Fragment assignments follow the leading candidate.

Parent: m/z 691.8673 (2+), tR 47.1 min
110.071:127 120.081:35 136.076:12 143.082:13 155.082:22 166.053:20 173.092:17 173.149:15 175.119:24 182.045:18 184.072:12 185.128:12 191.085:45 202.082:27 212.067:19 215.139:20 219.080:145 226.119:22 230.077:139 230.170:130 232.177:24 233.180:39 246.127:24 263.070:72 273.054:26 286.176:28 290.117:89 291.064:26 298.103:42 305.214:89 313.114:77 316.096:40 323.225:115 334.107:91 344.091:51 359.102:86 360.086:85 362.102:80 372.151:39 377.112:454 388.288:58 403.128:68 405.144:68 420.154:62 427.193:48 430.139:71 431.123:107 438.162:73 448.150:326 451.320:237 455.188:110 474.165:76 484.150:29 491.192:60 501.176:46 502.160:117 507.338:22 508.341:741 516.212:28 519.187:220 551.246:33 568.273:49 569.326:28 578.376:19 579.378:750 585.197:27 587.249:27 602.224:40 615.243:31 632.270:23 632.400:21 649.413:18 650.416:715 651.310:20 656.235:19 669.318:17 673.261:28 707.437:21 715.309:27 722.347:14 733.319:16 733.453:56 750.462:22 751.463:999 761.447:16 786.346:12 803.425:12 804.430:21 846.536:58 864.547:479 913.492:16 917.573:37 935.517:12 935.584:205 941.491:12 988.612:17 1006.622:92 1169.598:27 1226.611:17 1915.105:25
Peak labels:
143.082: internal-AA
155.082: internal-TA-H2O
173.092: internal-TA
185.128: internal-AL
191.085: internal-M(+15.99)A-CO
202.082: a(2)
212.067: b(2)-H2O
215.139: internal-LT
219.080: internal-M(+15.99)A
230.077: b(2)
263.070: internal-DM(+15.99)
286.176: internal-ALT
290.117: internal-M(+15.99)AA
305.214: intact tag
313.114: b(3)-CH4SO
334.107: internal-DM(+15.99)A
359.102: b(3)-H2O
360.086: b(3)-NH3
377.112: b(3)
405.144: internal-DM(+15.99)AA
420.154: a(4)
430.139: b(4)-H2O
431.123: b(4)-NH3
448.150: b(4)
451.320: y(1)
455.188: b(5)-CH4SO
491.192: a(5)
501.176: b(5)-H2O
502.160: b(5)-NH3
508.341: y(2)
519.187: b(5)
568.273: b(6)-CH4SO
579.378: y(3)
615.243: b(6)-NH3
632.270: b(6)
650.416: y(4)
669.318: b(7)-CH4SO
715.309: b(7)-H2O
733.319: b(7)
733.453: y(5)-H2O
751.463: y(5)
786.346: b(8)-H2O
846.536: y(6)-H2O
864.547: y(6)
917.573: y(7)-H2O
935.584: y(7)
988.612: y(8)-H2O
1006.622: y(8)
Best candidate: NDM(+15.99)AALTAAGK(+304.21)
Chance of being right: 0.99
Formula: C51[13C]7H100N14[15N]2O20S | Matched intensity: 80% | Backbone bonds with an ion: 9 of 10 | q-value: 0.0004 | Neutral mass: 1381.720 Da

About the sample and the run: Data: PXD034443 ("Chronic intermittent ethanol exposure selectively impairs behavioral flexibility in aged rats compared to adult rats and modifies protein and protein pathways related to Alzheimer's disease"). Species sampled: Rattus norvegicus. Sample conditions: material: hippocampus; time: young adult (8 weeks old at start); tmt mix: ethanol gavage and water gavage rats; fraction: 18. The digesting enzyme was trypsin. Tandem mass spectra were obtained on Q Exactive HF.